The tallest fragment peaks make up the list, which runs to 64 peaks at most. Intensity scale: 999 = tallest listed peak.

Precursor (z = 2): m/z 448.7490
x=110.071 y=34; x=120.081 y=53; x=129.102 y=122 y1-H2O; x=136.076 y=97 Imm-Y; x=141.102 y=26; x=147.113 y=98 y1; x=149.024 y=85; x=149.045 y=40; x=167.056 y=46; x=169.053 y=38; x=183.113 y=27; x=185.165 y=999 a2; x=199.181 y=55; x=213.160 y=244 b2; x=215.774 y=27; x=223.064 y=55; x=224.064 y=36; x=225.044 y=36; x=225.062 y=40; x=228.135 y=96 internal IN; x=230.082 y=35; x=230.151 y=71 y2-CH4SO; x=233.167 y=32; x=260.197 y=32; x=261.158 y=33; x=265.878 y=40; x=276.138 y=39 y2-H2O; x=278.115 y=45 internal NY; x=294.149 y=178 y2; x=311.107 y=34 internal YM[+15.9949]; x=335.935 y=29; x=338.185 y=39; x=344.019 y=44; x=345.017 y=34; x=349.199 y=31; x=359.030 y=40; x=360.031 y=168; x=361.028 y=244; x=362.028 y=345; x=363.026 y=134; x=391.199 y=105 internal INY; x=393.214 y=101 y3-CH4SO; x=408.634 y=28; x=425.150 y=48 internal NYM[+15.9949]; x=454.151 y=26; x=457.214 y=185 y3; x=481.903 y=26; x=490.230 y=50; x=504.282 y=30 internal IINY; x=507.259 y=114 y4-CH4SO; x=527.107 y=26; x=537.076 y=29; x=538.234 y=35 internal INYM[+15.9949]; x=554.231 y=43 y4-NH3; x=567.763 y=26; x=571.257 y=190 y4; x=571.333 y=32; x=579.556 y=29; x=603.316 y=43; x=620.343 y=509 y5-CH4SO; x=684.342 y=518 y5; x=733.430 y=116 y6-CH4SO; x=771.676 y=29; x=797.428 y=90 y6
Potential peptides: {"VIINYM[+15.9949]K": "99%"}
Modified residues: oxidation on M6
Chemical formula: C41H69N9O11S
Intensity explained: 65%
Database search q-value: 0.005
From protein: Uncharacterized protein (PBANKA_1120100, A0A509AKU7)
Order taken from the database: none

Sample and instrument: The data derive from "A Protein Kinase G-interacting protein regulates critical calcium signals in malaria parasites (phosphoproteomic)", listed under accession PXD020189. The analysed material came from Plasmodium berghei ANKA. Experimental condition: strain: ANKA. Digested with trypsin. These spectra were measured on Orbitrap Fusion Lumos.